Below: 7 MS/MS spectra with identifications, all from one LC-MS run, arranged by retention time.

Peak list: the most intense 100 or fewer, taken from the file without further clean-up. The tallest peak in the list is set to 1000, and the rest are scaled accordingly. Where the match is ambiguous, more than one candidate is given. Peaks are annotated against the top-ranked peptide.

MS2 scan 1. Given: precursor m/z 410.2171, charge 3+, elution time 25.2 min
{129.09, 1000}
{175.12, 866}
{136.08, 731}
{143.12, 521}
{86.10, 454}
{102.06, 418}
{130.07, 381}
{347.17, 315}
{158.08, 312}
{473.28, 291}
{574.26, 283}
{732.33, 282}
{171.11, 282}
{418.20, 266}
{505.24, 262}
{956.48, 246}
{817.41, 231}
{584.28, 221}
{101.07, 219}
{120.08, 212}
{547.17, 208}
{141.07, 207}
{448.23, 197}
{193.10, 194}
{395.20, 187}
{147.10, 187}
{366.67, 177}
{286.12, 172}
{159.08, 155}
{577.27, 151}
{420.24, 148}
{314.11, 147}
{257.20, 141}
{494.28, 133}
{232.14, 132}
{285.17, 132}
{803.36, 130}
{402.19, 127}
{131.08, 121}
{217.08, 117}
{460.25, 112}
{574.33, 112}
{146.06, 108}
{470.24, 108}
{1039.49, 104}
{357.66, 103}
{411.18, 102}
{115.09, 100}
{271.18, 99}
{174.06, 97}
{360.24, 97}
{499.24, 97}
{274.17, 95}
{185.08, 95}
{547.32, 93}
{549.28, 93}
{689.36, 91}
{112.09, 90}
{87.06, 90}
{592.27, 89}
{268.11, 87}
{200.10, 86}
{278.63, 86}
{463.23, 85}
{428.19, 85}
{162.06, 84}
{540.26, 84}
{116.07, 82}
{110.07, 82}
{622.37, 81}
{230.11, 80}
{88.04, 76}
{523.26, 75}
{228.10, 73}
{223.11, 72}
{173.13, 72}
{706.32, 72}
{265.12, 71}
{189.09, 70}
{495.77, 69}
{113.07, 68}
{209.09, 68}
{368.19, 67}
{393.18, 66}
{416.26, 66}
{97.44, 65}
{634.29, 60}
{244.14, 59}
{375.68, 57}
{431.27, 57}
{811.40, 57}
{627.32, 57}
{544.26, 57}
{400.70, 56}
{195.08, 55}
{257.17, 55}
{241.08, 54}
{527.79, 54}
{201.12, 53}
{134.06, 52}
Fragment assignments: {"175.12": "y1 +R", "416.26": "y4 +GAL", "473.28": "y5 +G", "574.33": "y6 +T", "244.14": "b2 +SR", "470.24": "b4 +PE", "584.28": "b5 +N", "271.18": "y2-NH3", "86.10": "immonium L/I", "87.06": "immonium N", "102.06": "immonium E", "112.09": "immonium R-NH3"}
Best candidate: SRPENATGGALR (prob. 0.90)
Observed mass: 1227.629 Da
Probably co-isolated: RGAYEEQGYR [z=3] - b3 285.17, y3 395.20, b4 448.23, y4 523.26, b5 577.27, b6 706.32

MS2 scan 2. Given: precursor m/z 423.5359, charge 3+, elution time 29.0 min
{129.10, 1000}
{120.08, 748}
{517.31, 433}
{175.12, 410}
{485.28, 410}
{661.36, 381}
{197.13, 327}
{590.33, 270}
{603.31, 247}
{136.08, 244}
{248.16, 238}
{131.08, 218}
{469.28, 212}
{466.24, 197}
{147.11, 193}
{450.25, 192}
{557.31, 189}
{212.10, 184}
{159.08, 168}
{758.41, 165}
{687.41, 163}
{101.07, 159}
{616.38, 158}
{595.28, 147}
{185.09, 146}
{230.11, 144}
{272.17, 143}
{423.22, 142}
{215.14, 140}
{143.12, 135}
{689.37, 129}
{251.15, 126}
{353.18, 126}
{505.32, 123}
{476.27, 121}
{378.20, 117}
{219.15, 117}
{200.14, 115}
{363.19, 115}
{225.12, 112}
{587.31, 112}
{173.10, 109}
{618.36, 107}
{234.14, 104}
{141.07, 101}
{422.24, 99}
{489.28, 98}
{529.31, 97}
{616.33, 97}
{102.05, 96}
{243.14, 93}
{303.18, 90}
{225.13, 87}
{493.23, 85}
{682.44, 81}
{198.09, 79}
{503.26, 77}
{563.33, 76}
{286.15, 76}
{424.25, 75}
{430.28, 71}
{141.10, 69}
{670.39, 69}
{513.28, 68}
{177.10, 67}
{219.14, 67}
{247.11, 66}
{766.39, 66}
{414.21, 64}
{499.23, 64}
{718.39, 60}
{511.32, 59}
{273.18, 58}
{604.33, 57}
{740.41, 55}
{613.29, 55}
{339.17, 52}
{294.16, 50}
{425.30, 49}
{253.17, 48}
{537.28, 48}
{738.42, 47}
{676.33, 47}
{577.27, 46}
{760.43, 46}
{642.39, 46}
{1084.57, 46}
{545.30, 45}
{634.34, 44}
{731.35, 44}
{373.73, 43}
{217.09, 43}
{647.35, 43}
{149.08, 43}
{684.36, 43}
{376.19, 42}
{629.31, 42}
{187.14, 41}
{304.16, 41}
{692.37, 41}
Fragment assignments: {"175.12": "y1 +R", "303.18": "y2 +Q", "450.25": "y3 +F", "563.33": "y4 +I", "692.37": "y5 +E", "286.15": "y2-NH3", "141.07": "b2-CH4SO", "101.07": "immonium Q", "102.05": "immonium E", "120.08": "immonium F"}
Best candidate: M[Oxidation]GEDKEIFQR (prob. 0.90)
Observed mass: 1267.586 Da
Probably co-isolated: LHYTNFDGSSK [z=3] - y1 147.11, b2 251.15, y4 378.20, b3 414.21, y5 493.23, b5 629.31

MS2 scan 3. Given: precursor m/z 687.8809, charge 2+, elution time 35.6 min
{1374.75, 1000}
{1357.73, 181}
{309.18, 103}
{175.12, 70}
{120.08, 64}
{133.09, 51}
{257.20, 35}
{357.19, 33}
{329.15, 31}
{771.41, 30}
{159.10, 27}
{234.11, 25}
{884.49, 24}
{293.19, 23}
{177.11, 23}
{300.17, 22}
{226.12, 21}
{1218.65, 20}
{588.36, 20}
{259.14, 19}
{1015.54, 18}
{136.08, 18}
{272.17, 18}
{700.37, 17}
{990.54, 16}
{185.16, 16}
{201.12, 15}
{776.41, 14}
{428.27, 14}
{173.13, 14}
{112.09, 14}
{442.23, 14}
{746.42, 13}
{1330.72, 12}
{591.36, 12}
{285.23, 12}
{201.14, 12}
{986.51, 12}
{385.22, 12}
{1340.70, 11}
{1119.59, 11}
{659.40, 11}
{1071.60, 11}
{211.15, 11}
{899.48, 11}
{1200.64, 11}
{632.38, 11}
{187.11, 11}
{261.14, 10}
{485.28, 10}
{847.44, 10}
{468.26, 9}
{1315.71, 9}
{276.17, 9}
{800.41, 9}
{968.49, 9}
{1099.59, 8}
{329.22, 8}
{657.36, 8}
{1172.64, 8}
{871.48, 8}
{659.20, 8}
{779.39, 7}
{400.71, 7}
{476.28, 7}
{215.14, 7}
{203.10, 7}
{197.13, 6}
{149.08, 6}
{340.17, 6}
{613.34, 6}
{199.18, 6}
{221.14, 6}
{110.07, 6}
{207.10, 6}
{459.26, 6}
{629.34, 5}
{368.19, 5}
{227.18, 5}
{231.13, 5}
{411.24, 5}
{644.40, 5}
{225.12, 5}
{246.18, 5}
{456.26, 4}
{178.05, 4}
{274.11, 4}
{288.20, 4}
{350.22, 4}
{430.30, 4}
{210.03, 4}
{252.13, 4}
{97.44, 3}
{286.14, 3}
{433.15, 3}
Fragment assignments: {"175.12": "y1 +R", "476.28": "y4 +SIT", "632.38": "y6 +GV", "746.42": "y7 +N", "990.54": "y9 +ML", "1119.59": "y10 +E", "1218.65": "y11 +V", "385.22": "b3 +RVE", "629.34": "b5 +ML", "800.41": "b7 +NG", "400.71": "b7²⁺", "899.48": "b8 +V", "986.51": "b9 +S", "1099.59": "b10 +I", "1200.64": "b11 +T", "259.14": "y2-NH3", "459.26": "y4-NH3", "368.19": "b3-NH3", "968.49": "b9-H2O", "871.48": "a8", "1071.60": "a10", "1172.64": "a11", "1374.75": "prec", "112.09": "immonium R-NH3"}
Best candidate: RVEMLNGVSITR (prob. 0.90)
Observed mass: 1373.747 Da

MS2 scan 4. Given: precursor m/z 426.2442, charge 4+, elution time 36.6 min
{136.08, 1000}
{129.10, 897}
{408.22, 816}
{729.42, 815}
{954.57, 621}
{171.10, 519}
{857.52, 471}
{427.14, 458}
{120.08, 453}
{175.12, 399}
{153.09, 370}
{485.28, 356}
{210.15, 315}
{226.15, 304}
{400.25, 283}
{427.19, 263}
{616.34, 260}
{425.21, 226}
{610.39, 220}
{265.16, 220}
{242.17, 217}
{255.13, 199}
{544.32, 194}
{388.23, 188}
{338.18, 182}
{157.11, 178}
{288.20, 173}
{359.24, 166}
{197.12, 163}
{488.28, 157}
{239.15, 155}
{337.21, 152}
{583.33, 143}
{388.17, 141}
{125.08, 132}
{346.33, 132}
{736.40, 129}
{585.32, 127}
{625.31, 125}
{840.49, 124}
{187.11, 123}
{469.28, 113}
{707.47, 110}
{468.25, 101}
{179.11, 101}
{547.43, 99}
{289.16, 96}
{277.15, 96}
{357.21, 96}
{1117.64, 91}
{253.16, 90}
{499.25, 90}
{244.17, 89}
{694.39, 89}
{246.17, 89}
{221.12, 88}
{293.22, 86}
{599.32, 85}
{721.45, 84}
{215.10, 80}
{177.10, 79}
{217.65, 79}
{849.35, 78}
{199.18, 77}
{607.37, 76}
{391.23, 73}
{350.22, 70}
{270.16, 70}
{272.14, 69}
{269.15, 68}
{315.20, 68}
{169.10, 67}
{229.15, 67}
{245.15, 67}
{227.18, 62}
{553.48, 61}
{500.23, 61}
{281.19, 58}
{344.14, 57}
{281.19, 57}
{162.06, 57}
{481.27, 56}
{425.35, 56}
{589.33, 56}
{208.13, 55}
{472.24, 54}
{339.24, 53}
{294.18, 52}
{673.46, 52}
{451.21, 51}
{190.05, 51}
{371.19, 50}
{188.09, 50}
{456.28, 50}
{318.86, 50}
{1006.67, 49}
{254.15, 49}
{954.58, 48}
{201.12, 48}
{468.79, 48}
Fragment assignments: {"175.12": "y1 +R", "288.20": "y2 +L", "359.24": "y3 +A", "488.28": "y4 +E", "616.34": "y5 +Q", "729.42": "y6 +L", "857.52": "y7 +K", "954.57": "y8 +P", "318.86": "y8³⁺", "1117.64": "y9 +Y", "357.21": "b3 +LKD", "456.28": "b4 +V", "585.32": "b5 +E", "599.32": "y5-NH3", "840.49": "y7-NH3", "468.79": "y8-H2O²⁺", "469.28": "y8-NH3²⁺", "339.24": "int(PKL)", "344.14": "int(DVE)", "371.19": "int(LQE)", "472.24": "int(KDVE)", "136.08": "immonium Y"}
Best candidate: LKDVEYPKLQEALR (prob. 0.99)
Observed mass: 1700.948 Da

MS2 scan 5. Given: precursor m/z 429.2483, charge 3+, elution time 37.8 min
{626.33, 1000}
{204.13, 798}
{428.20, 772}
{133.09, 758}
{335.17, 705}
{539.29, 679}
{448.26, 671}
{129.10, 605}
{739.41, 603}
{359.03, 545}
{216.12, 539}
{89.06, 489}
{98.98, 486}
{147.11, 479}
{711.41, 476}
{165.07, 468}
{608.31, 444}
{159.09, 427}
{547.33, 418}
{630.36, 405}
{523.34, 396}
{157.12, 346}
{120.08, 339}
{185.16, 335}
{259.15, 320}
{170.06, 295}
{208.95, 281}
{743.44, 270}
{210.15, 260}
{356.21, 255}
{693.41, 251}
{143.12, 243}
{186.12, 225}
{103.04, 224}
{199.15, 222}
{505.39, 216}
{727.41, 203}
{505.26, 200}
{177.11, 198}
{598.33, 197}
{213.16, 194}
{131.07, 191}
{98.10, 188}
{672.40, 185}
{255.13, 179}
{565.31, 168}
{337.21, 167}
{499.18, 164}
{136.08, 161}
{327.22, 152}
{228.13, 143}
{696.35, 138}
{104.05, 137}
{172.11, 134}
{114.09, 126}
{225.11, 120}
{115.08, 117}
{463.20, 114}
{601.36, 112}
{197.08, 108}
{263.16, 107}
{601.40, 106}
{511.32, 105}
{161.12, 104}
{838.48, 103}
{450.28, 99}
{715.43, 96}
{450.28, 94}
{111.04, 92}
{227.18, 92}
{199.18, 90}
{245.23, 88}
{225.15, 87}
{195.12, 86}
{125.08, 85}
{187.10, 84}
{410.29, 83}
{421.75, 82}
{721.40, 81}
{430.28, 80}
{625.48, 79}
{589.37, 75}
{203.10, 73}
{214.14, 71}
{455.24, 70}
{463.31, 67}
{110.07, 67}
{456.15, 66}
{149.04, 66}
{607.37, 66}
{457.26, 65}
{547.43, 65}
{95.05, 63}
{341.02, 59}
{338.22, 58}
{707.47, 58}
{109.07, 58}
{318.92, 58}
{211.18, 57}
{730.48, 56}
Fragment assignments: {"147.11": "y1 +K", "204.13": "y2 +G", "335.17": "y3 +M", "448.26": "y4 +L", "547.33": "y5 +V", "327.22": "b3 +GLR", "539.29": "b5 +PD", "626.33": "b6 +S", "739.41": "b7 +I", "838.48": "b8 +V", "129.10": "y1-H2O", "186.12": "y2-H2O", "608.31": "b6-H2O", "721.40": "b7-H2O", "143.12": "a2", "598.33": "a6", "711.41": "a7", "104.05": "immonium M"}
Best candidate: GLRPDSIVLMGK (prob. 0.99)
Observed mass: 1284.723 Da

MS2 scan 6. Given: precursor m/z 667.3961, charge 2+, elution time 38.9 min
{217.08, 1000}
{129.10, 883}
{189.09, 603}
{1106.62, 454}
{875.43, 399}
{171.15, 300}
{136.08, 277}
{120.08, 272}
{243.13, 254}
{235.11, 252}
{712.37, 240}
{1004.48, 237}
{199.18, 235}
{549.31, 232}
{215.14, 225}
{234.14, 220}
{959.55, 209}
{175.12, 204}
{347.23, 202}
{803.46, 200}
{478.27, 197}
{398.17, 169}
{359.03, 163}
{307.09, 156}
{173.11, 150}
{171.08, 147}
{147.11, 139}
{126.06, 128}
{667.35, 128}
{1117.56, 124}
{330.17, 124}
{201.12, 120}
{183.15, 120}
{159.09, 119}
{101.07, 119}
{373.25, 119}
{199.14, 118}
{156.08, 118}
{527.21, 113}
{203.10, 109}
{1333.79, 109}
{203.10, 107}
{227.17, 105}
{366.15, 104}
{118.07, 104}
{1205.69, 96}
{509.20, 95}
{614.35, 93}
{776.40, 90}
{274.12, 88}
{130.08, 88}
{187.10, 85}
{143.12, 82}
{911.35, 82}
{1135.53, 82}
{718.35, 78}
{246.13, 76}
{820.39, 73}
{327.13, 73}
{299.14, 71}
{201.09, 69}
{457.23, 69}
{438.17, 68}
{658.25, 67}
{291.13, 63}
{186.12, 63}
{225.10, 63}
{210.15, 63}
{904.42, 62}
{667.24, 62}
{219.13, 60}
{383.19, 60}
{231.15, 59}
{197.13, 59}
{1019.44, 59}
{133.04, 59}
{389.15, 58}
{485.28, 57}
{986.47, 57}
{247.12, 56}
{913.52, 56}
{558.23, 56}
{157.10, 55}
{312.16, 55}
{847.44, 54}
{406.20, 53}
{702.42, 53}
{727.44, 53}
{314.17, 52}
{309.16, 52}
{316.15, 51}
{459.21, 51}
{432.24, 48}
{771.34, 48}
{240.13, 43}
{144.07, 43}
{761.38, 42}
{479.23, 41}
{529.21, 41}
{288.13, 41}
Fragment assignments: {"175.12": "y1 +R", "373.25": "y3 +VV", "702.42": "y6 +TLD", "803.46": "y7 +T", "959.55": "y9 +GV", "1106.62": "y10 +F", "1205.69": "y11 +V", "1333.79": "prec", "120.08": "immonium F"}
Best candidate: KVFGVTTLDVVR (prob. 0.90)
Observed mass: 1332.778 Da

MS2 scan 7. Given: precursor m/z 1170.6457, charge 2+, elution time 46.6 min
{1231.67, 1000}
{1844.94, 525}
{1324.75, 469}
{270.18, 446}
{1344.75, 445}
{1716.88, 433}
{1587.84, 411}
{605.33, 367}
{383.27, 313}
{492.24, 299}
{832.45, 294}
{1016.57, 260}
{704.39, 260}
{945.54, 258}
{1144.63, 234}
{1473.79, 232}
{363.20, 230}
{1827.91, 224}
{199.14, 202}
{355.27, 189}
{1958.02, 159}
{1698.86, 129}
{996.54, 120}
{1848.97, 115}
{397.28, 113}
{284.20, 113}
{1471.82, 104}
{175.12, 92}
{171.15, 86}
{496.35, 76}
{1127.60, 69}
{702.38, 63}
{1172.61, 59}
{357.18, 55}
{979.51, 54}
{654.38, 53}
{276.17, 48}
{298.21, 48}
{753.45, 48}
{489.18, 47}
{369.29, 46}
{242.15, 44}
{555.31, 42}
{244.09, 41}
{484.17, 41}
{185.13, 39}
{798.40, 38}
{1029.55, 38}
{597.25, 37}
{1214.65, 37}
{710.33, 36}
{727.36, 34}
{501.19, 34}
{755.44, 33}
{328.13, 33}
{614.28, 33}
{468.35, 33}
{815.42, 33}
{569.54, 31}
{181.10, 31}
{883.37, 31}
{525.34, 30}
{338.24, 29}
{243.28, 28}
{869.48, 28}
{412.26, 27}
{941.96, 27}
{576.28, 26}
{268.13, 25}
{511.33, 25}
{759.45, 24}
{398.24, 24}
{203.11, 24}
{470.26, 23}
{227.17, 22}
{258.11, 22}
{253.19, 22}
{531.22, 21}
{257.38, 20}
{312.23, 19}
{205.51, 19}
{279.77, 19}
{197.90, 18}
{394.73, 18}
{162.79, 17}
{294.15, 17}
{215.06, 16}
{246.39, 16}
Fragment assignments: {"175.12": "y1 +R", "276.17": "y2 +T", "363.20": "y3 +S", "492.24": "y4 +E", "605.33": "y5 +I", "704.39": "y6 +V", "832.45": "y7 +Q", "945.54": "y8 +L", "1016.57": "y9 +A", "1144.63": "y10 +Q", "1231.67": "y11 +S", "1344.75": "y12 +I", "1473.79": "y13 +E", "1587.84": "y14 +N", "1716.88": "y15 +E", "1844.94": "y16 +Q", "1958.02": "y17 +I", "979.51": "y17²⁺", "199.14": "b2 +VV", "270.18": "b3 +A", "383.27": "b4 +L", "496.35": "b5 +I", "753.45": "b7 +QE", "996.54": "b9 +NE", "815.42": "y7-NH3", "1127.60": "y10-NH3", "1698.86": "y15-H2O", "1827.91": "y16-NH3", "171.15": "a2", "355.27": "a4", "468.35": "a5", "185.13": "int(AL)", "227.17": "int(LI)", "242.15": "int(IQ)", "244.09": "int(EN)", "258.11": "int(QE)", "284.20": "int(VAL)", "298.21": "int(ALI)", "357.18": "int(NEI)", "397.28": "int(VALI)", "412.26": "int(ALQV)", "470.26": "int(QVIE)", "501.19": "int(QENE)"}
Best candidate: VVALIQENEISQALQVIESTR (prob. 0.99)
Observed mass: 2339.277 Da

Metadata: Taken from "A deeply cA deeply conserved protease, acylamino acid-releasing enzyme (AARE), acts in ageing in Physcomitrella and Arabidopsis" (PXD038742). Protonema extracts; anti-GFP (GFP-Trap) immunoprecipitation of Citrine-tagged AARE; SDS-PAGE band excision or on-bead trypsin digestion, C18 StageTips; nanoLC-MS/MS on Orbitrap Q Exactive Plus; Mascot and MaxQuant label-free quantification. Conditions of this sample: organism: Physcomitrella patens. Protease for the digest: trypsin.